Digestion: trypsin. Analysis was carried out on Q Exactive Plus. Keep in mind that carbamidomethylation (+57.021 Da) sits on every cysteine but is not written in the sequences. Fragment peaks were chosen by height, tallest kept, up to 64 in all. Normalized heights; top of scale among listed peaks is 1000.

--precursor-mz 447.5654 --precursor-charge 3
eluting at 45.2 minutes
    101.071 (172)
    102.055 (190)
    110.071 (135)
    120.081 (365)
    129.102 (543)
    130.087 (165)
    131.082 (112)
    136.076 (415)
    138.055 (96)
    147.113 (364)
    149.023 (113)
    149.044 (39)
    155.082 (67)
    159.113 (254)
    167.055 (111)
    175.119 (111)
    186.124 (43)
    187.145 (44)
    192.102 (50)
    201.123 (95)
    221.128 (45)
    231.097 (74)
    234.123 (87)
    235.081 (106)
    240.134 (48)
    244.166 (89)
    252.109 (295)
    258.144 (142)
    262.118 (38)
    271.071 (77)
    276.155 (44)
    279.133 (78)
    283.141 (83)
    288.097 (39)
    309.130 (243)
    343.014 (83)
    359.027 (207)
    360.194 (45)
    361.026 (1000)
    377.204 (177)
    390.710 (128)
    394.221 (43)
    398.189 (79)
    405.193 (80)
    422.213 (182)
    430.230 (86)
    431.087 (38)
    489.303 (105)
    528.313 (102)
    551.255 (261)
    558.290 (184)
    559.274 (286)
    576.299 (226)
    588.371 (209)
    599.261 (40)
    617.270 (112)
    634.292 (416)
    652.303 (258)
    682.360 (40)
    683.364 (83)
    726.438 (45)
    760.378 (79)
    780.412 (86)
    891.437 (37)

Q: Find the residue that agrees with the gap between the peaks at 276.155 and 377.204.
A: The spacing of 101.049 matches threonine (T), whose residue mass is 101.048.

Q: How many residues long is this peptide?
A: The peptide is 12 residues long.

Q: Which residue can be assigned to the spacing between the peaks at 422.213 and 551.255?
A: The difference is 129.042, which corresponds to glutamate (E), residue mass 129.043.

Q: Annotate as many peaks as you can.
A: 147.113 (y1 +K), 276.155 (y2 +Q(+0.98)), 377.204 (y3 +T), 576.299 (y5 +QA), 252.109 (b2 +NH), 309.130 (b3 +G), 422.213 (b4 +L), 551.255 (b5 +E), 652.303 (b6 +T), 129.102 (y1-H2O), 130.087 (y1-NH3), 258.144 (y2-H2O), 430.230 (y4-H2O), 558.290 (y5-H2O), 559.274 (y5-NH3), 235.081 (b2-NH3), 634.292 (b6-H2O), 394.221 (a4), 101.071 (immonium Q), 102.055 (immonium E), 110.071 (immonium H)

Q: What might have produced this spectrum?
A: NHGLETLQATQ(+0.98)K
Conf.: 0.99

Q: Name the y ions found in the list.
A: y1, y2, y3 and y5.